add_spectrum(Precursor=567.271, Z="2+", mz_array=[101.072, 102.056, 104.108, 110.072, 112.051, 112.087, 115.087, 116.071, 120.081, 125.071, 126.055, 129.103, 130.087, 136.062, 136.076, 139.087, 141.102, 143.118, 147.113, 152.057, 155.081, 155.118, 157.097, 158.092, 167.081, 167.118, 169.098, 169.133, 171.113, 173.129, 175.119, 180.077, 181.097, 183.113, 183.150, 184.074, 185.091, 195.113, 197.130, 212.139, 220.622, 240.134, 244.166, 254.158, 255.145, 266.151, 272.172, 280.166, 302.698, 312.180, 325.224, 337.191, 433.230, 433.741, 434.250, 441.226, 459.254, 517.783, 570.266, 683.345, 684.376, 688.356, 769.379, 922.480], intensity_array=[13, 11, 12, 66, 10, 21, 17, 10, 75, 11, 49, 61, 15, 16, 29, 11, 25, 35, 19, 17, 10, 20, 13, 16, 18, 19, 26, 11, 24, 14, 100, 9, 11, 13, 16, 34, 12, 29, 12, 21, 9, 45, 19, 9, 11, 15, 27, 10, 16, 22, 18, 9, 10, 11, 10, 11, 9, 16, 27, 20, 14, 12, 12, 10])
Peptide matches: {"LGS[Phospho]LIEEHR": 0.99}
PTMs: phosphorylation on S3
Matched intensity: 32%
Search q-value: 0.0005
Ion assignments:
102.056  imm. E
110.072  imm. H
112.087  imm. R-NH3
143.118  a2
158.092  y1-NH3
171.113  b2
175.119  y1
240.134  b3-H3PO4
312.180  y2
433.230  y7-H3PO4^2
441.226  y3
570.266  y4
683.345  y5
922.480  y8-H3PO4

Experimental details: The sample under study is from Neurospora crassa. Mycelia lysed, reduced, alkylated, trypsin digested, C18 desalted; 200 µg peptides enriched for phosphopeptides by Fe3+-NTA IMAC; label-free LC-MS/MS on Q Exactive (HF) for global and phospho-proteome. Digestion: trypsin.